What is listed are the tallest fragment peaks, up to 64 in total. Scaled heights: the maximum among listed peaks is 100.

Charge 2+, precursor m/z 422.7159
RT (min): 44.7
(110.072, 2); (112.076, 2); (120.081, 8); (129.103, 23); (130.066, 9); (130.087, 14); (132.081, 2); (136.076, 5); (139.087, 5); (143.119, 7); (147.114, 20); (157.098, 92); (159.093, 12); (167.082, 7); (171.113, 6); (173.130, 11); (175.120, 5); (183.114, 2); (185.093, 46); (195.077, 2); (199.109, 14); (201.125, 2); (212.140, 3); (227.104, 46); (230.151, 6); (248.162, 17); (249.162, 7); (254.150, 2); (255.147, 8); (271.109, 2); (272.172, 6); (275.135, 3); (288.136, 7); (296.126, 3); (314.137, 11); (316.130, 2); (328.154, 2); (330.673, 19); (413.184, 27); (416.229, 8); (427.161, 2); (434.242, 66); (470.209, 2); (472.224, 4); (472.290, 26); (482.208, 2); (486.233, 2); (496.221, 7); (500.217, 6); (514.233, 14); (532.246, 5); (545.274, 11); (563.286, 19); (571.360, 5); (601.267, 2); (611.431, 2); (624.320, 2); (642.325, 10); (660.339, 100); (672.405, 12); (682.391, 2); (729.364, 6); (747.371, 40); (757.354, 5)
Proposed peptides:
  PSPEWTK: very strong, 99%
Modified residues: none
Molecular formula: C39H57N9O12
Intensity explained: 78%
Cleavages seen: 6 of 6
Source protein: Pseudouridylate synthase TRUB1 (TRUB1, Q8WWH5)
Observed mass: 843.417 Da
Order not shown by the fragments: none
Annotated peaks: {"y1": 147.114, "y2": 248.162, "y3": 434.242, "y4": 563.286, "y5": 660.339, "y5²⁺": 330.673, "y6": 747.371, "b2": 185.093, "y1-H2O": 129.103, "y1-NH3": 130.087, "y2-H2O": 230.151, "y3-H2O": 416.229, "y4-H2O": 545.274, "y5-H2O": 642.325, "y6-H2O": 729.364, "b2-H2O": 167.082, "a2": 157.098, "a3": 254.150, "internal PE-CO": 199.109, "internal PE": 227.104, "internal WT": 288.136, "internal SPE-H2O": 296.126, "internal SPE": 314.137, "internal EW": 316.130, "internal PEW": 413.184, "internal SPEW": 500.217, "internal PEWT": 514.233, "immonium W": 159.093}

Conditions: Species: Homo sapiens. Fragmentation technique: HCD.